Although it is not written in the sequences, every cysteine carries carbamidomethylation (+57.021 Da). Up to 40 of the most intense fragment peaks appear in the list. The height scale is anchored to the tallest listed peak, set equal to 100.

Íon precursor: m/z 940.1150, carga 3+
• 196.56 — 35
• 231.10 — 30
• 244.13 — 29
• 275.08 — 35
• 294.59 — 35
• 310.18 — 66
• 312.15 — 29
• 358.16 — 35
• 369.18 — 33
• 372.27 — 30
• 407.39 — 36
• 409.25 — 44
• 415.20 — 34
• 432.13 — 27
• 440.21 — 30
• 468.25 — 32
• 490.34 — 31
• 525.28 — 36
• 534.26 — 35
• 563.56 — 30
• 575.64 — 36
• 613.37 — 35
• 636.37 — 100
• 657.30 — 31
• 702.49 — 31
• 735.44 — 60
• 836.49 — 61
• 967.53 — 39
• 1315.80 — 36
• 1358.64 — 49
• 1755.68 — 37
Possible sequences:
1. GIESVTEMVDANTICNTM(ox)TVGGIVYK [tentative]
2. GIESVTEM(ox)VDANTICNTMTVGGIVYK [speculative]
Measured neutral mass: 2817.323 Da
Labelled peaks (first sequence): 310.18 = y2; 369.18 = b4-H2O; 409.25 = y3; 468.25 = b5-H2O; 636.37 = y6; 735.44 = y7; 836.49 = y8; 1358.64 = y12

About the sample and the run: Sample species: Sparus aurata. Liver proteins extracted in urea/thiourea/CHAPS, cleaned up, SP3 digestion with Trypsin/LysC; 500 ng peptides on nanoLC (50 cm C18 EASY-Spray) coupled to Q Exactive, positive-mode DDA top-10 HCD, label-free. Conditions of this sample: material: liver; trial: overcrowding; time: 54 days. Protease for the digest: trypsin. Which instrument? Q Exactive.